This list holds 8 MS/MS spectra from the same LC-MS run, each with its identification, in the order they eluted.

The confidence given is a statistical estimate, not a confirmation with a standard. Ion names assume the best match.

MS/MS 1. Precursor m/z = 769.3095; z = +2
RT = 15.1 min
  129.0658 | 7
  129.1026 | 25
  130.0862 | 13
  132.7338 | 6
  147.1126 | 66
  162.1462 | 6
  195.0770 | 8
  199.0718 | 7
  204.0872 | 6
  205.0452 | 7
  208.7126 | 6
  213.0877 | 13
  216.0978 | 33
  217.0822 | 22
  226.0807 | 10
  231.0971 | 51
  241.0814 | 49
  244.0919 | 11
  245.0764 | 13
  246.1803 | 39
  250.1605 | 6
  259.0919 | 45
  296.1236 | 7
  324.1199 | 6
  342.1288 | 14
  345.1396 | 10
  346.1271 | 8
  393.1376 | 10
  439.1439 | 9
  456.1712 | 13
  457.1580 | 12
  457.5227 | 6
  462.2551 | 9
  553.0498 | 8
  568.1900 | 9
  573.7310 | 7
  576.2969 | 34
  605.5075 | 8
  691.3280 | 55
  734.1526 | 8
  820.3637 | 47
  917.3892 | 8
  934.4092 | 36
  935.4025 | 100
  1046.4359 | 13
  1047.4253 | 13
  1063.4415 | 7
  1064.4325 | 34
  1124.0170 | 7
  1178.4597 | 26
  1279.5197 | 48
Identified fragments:
147.1126  y1
246.1803  y2
462.2551  y4
576.2969  y5
691.3280  y6
820.3637  y7
935.4025  y8
1064.4325  y9
1279.5197  y11
259.0919  b2
129.1026  y1-18
130.0862  y1-17
917.3892  y8-18
1046.4359  y9-18
241.0814  b2-18
342.1288  b3-18
456.1712  b4-18
457.1580  b4-17
231.0971  a2
199.0718  internal SE-18
216.0978  internal TN
217.0822  internal SE
226.0807  internal NE-18
244.0919  internal NE
245.0764  internal EN(+0.98)
345.1396  internal ETN
Assignment: EETNEN(+0.98)EDNSEVK
Confidence: highly likely, 85%
Close rivals: other (less likely, 15%)
Calculated monoisotopic mass: 1536.6064 Da | Explained intensity: 76%

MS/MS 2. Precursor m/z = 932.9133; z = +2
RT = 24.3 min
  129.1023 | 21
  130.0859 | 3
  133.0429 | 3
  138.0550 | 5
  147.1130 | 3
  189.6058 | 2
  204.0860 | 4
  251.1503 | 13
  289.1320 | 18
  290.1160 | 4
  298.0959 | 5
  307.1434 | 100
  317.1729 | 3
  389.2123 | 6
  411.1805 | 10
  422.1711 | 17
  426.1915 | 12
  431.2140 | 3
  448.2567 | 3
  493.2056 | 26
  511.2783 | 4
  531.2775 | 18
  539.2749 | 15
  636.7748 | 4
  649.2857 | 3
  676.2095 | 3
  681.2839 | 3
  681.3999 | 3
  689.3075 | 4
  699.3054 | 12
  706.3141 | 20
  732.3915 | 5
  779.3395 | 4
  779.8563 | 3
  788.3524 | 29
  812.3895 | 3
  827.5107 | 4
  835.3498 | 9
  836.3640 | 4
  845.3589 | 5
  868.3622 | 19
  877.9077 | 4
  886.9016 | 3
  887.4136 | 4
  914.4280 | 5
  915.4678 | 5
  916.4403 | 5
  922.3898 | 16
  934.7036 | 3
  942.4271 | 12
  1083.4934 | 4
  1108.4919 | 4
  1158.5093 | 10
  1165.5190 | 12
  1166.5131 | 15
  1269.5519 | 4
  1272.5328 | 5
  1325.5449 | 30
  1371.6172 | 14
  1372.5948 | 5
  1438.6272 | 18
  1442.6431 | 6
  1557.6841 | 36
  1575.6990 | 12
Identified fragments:
147.1130  y1
307.1434  y2
422.1711  y3
493.2056  y4
649.2857  y6
706.3141  y7
835.3498  y8
922.3898  y9
1108.4919  y11
1165.5190  y12
1325.5449  y13
1438.6272  y14
1575.6990  y15
788.3524  y15^2+
868.3622  y16^2+
289.1320  b2
426.1915  b3
539.2749  b4
699.3054  b5
942.4271  b8
1158.5093  b10
1272.5328  b12
636.7748  b12^2+
1371.6172  b13
1442.6431  b14
1557.6841  b15
779.3395  b15^2+
129.1023  y1-18
130.0859  y1-17
290.1160  y2-17
681.2839  b5-18
511.2783  a4
914.4280  a8
251.1503  internal HL
298.0959  internal C(+57.02)H
411.1805  internal C(+57.02)HL
133.0429  immonium C(cam)
1166.5131  y12 isotope
Assignment: KC(+57.02)HLC(+57.02)GSVSEGGVADC(+57.02)K with an M+1 precursor
Confidence: almost certain, 99%
Calculated monoisotopic mass: 1862.8073 Da | Explained intensity: 83%

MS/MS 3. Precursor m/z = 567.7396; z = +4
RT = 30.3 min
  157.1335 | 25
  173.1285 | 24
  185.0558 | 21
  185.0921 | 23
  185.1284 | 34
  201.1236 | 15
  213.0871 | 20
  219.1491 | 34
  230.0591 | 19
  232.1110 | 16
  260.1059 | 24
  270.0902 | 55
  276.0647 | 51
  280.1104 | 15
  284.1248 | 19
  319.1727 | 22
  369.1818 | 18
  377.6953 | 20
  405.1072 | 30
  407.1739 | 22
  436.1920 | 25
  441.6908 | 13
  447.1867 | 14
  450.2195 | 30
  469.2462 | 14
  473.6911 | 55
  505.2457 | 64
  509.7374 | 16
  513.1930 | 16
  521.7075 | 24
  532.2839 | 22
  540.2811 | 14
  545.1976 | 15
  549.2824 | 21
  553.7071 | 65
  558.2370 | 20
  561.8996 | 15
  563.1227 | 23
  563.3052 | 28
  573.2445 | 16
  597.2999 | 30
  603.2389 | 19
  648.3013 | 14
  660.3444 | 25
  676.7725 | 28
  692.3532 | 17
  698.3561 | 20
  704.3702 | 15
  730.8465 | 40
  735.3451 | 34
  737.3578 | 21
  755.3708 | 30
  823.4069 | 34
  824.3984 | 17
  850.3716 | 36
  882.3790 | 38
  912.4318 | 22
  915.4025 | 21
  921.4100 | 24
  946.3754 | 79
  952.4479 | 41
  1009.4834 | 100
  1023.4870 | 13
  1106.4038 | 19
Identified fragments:
436.1920  y3
573.2445  y4
946.3754  y7
473.6911  y7^2+
1106.4038  y8
553.7071  y8^2+
603.2389  y9^2+
676.7725  y10^2+
469.2462  b4
540.2811  b5
597.2999  b6
698.3561  b7
755.3708  b8
915.4025  b9
882.3790  y7-64
441.6908  y7-64^2+
521.7075  y8-64^2+
545.1976  y8-17^2+
737.3578  b8-18
369.1818  b8-18^2+
407.1739  internal C(+57.02)FV
Assignment: KPNEAGTGC(+57.02)FVC(+57.02)PM(+15.99)EHC(+57.02)EK with an M+1 precursor
Confidence: almost certain, 99%
Calculated monoisotopic mass: 2265.9275 Da | Explained intensity: 33%

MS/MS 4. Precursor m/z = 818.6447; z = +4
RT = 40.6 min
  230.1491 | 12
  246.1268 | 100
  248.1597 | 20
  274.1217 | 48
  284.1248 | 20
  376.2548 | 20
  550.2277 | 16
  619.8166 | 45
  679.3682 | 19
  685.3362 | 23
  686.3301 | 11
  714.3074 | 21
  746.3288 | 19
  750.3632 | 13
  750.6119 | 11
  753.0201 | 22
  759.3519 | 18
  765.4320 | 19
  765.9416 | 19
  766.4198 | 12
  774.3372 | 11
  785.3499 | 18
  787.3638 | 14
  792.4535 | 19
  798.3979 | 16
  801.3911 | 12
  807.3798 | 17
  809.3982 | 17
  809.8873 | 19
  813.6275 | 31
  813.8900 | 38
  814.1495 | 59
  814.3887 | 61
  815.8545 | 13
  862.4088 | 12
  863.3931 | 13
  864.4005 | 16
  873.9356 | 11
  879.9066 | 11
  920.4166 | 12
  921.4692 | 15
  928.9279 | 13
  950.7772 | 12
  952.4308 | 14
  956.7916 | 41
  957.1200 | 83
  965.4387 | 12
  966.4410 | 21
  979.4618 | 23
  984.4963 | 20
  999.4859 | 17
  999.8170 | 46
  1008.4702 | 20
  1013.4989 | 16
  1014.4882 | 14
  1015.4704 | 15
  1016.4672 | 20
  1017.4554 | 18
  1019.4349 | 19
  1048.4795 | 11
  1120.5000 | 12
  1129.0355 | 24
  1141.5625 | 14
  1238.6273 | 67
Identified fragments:
248.1597  y2
376.2548  y3
679.3682  y6
792.4535  y7
1141.5625  y10
1238.6273  y11
619.8166  y11^2+
1129.0355  y19^2+
753.0201  y19^3+
862.4088  y22^3+
956.7916  y25^3+
999.4859  y26^3+
274.1217  b2
685.3362  b6
1013.4989  b9
750.3632  b13^2+
952.4308  b16^2+
1016.4672  b17^2+
864.4005  b22^3+
965.4387  b25^3+
230.1491  y2-18
1120.5000  y19-17^2+
863.3931  b15-18^2+
246.1268  a2
813.6275  precursor-18^4+
813.8900  precursor-17^4+
284.1248  internal PAD
957.1200  y25^3+ isotope
999.8170  y26^3+ isotope
Assignment: C(+57.02)IKPADINTPTKC(+57.02)DEC(+57.02)KPGYEISTDKTK with an M+2 precursor
Confidence: highly likely, 90%
Calculated monoisotopic mass: 3268.5414 Da | Explained intensity: 57%

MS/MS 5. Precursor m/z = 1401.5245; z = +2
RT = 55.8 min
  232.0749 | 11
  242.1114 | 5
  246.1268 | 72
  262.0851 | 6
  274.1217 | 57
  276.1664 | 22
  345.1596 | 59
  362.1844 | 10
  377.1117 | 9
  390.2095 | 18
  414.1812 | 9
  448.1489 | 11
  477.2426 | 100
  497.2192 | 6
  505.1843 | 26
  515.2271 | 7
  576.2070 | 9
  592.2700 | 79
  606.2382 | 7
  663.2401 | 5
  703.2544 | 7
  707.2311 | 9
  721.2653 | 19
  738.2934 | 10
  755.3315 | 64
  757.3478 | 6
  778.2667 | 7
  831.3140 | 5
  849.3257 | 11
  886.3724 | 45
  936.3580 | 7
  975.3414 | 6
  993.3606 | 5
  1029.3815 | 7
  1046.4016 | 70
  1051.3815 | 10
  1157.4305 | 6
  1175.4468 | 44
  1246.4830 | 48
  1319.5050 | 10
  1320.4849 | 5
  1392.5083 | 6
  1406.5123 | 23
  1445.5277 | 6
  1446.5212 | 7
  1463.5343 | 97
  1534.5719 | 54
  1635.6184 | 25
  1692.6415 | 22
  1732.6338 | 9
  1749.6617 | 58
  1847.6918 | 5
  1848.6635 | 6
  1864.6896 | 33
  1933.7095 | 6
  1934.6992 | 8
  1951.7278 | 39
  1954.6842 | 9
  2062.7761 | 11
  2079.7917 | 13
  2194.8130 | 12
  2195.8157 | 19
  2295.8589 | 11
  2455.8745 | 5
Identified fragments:
276.1664  y2
390.2095  y3
477.2426  y4
592.2700  y5
755.3315  y6
886.3724  y7
1046.4016  y8
1175.4468  y9
1246.4830  y10
1406.5123  y11
1463.5343  y12
1534.5719  y13
1635.6184  y14
1692.6415  y15
1749.6617  y16
1864.6896  y17
1951.7278  y18
2079.7917  y19
2194.8130  y20
2295.8589  y21
2455.8745  y22
274.1217  b2
345.1596  b3
505.1843  b4
606.2382  b5
721.2653  b6
849.3257  b7
936.3580  b8
1051.3815  b9
1029.3815  y8-17
1157.4305  y9-18
1445.5277  y12-18
1446.5212  y12-17
1732.6338  y16-17
1933.7095  y18-18
1934.6992  y18-17
703.2544  b6-18
831.3140  b7-18
1319.5050  b13-18
246.1268  a2
232.0749  internal AC(+57.02)
262.0851  internal C(+57.02)T
377.1117  internal C(+57.02)TD
448.1489  internal AC(+57.02)TD
2195.8157  y20 isotope
Assignment: C(+57.02)IAC(+57.02)TDQSDGGTAGC(+57.02)AEC(+57.02)MYDSNTR with an M+2 precursor
Confidence: almost certain, 99%
Calculated monoisotopic mass: 2799.0299 Da | Explained intensity: 90%

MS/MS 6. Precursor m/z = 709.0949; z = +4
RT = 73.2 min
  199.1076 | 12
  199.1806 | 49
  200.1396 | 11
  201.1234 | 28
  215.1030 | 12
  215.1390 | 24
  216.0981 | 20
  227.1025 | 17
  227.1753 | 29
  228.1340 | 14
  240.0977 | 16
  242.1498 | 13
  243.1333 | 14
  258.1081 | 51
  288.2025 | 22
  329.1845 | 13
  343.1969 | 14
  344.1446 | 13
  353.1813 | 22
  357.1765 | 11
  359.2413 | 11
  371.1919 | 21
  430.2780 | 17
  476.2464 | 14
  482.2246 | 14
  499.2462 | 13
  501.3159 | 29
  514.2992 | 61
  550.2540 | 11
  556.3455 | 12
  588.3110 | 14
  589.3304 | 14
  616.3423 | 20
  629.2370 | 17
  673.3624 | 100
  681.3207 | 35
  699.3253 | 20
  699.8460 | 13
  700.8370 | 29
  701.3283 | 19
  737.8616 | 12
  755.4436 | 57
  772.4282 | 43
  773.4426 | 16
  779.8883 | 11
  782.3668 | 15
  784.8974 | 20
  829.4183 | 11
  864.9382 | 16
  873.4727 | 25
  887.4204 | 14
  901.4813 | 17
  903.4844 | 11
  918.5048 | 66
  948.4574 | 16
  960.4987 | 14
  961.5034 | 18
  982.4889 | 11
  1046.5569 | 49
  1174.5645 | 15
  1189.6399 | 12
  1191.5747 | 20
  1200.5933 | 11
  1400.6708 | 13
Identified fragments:
288.2025  y2
359.2413  y3
430.2780  y4
501.3159  y5
616.3423  y6
673.3624  y7
772.4282  y8
901.4813  y9
1174.5645  y12
1400.6708  y14
700.8370  y14^2+
782.3668  y15^2+
258.1081  b2
371.1919  b3
699.3253  b6
240.0977  b2-18
353.1813  b3-18
482.2246  b4-18
681.3207  b6-18
343.1969  a3
629.2370  internal PESGEE
Assignment: EQLEAQPTATTVYPESGEEVGDAAALR with an M+1 precursor
Confidence: almost certain, 99%
Calculated monoisotopic mass: 2831.3461 Da | Explained intensity: 39%

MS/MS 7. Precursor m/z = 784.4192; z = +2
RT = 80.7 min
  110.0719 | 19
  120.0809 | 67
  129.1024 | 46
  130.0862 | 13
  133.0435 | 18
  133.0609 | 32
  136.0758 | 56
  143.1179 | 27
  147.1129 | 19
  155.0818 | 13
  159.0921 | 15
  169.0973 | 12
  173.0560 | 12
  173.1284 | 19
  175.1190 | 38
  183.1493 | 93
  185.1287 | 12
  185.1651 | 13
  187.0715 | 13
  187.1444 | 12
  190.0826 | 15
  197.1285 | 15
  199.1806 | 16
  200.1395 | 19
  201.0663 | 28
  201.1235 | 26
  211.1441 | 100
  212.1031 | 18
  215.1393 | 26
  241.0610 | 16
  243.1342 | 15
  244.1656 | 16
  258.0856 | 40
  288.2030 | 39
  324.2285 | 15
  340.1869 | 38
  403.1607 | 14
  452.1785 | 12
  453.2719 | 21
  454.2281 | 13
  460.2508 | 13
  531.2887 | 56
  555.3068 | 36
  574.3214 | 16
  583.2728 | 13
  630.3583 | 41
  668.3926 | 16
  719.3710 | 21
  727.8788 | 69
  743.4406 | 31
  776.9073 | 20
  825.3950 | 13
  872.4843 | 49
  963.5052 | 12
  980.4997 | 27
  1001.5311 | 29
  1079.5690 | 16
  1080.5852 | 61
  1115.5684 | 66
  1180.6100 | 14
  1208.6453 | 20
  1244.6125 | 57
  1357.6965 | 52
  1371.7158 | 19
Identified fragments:
175.1190  y1
288.2030  y2
460.2508  y3
531.2887  y4
630.3583  y5
743.4406  y6
872.4843  y7
1001.5311  y8
1115.5684  y9
1244.6125  y10
1357.6965  y11
727.8788  y12^2+
211.1441  b2
324.2285  b3
453.2719  b4
825.3950  b7
719.3710  y12-17^2+
183.1493  a2
215.1393  internal LE-28
243.1342  internal LE
340.1869  internal PLE
454.2281  internal PLEN
583.2728  internal PLENE
Assignment: LPLENEELVAD(+57.02)LR
Confidence: highly likely, 90%
Calculated monoisotopic mass: 1566.8253 Da | Explained intensity: 50%

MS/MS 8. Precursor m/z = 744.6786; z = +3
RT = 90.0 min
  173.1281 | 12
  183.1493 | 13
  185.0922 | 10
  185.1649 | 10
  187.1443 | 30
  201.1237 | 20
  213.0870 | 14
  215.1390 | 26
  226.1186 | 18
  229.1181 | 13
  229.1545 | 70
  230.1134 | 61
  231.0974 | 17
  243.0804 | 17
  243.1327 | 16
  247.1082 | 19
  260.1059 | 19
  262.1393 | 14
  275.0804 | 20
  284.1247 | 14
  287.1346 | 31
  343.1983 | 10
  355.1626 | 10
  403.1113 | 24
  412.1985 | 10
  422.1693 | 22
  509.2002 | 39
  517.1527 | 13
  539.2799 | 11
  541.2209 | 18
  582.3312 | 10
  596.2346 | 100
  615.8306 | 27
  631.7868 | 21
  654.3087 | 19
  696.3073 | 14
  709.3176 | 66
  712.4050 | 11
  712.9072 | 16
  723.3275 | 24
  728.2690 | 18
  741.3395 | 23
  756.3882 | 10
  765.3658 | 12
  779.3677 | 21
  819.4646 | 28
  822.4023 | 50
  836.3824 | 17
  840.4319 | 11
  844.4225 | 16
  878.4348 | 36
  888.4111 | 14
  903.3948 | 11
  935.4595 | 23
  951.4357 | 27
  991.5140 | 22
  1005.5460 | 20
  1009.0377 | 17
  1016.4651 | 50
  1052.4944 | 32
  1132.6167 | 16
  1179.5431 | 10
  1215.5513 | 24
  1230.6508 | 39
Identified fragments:
262.1393  y2
422.1693  y3
509.2002  y4
596.2346  y5
709.3176  y6
355.1626  y6^2+
822.4023  y7
951.4357  y8
1052.4944  y9
1215.5513  y10
539.2799  b6
654.3087  b7
741.3395  b8
888.4111  b9
1016.4651  b10
1179.5431  b11
723.3275  b8-18
183.1493  a2
284.1247  internal PAD
541.2209  internal PADAAD
Assignment: LPADAADSFQYTELLSSC(+57.02)DK with an M+1 precursor
Confidence: almost certain, 99%
Calculated monoisotopic mass: 2230.0100 Da | Explained intensity: 39%

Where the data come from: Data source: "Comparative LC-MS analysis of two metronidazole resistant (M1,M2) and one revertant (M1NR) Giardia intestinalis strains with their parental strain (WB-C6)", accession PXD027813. Species sampled: Giardia lamblia ATCC 50803. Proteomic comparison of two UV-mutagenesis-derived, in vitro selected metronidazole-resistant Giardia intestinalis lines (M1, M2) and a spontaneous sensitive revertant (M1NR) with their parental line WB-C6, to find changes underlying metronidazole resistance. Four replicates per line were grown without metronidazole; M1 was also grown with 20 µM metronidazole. Sample conditions: material: trophozoite cells; medium: TYI-S-33; strain: WB-C6; genotype: parental, metronidazole sensitive. Enzyme: trypsin. Spectra were acquired by HCD fragmentation; the instrument was Q Exactive Plus.